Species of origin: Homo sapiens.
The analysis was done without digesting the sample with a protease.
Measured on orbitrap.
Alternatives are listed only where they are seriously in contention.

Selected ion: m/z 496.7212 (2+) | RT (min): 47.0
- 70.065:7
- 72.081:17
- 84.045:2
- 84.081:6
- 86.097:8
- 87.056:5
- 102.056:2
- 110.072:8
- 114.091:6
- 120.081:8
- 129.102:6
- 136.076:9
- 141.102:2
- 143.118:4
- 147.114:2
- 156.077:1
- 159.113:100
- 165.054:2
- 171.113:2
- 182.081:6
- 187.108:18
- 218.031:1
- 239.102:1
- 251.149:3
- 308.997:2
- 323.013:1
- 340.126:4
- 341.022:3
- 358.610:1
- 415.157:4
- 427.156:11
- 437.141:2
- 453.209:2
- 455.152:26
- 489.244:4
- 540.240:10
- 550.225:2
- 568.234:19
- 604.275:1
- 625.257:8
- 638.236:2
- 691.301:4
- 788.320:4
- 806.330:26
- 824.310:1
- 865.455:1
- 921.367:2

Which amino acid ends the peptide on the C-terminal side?
It is tyrosine (Y).

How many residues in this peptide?
It contains 9 residues.

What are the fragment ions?
y1 +Y	182.081
y2 +G	239.102
y4 +HL	489.244
y5 +D	604.275
y6 +S	691.301
y7 +D	806.330
y8++ +V	453.209
b2 +SV	187.108
y7-H2O	788.320
a2	159.113
internal LG-CO	143.118
internal LG	171.113
internal HL	251.149
internal SDH	340.126
internal DSDH	455.152
imm(V)	72.081
imm(L/I)	86.097
imm(H)	110.072
imm(Y)	136.076

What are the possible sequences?
SVDSDHLGY (confidence 99%)

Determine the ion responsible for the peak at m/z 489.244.
The peak at m/z 489.244 is y4: the last 4 residues (HLGY), charge 1+.

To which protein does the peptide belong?
KICSTOR complex protein SZT2 (SZT2, Q5T011), residues 1861 to 1869.

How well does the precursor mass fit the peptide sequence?
Compared with the calculated m/z (496.7196), the error amounts to +3.2 ppm.

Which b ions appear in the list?
b2.